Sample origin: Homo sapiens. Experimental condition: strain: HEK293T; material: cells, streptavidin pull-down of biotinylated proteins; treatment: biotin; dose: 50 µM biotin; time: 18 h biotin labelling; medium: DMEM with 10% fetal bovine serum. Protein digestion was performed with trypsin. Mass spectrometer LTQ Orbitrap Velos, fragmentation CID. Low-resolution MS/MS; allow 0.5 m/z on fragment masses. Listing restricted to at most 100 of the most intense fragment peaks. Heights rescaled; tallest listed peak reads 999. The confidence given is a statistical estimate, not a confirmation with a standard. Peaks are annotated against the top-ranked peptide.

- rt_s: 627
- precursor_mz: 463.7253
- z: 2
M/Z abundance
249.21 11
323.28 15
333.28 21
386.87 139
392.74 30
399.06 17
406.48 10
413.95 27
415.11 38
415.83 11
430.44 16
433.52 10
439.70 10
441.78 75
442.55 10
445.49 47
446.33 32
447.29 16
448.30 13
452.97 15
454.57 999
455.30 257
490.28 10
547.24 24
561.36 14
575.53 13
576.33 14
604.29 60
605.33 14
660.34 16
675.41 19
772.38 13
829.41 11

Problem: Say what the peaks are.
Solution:
m/z 547.24: y7
m/z 604.29: y8 +G
m/z 386.87: y10(2+) +PA
m/z 454.57: p-H2O(2+)
m/z 605.33: y8+i

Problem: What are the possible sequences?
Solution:
#1 PGPAGGGGGGSR (99%)

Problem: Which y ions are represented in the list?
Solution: y7, y8 and y10.

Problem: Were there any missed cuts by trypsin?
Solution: There are none.

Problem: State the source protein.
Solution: Telomerase RNA component interacting RNase (TRIR, Q9BQ61), residues 16 to 27.

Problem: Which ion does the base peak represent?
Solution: The identity of the m/z 454.57 peak is p-H2O(2+): the whole peptide after loss of water.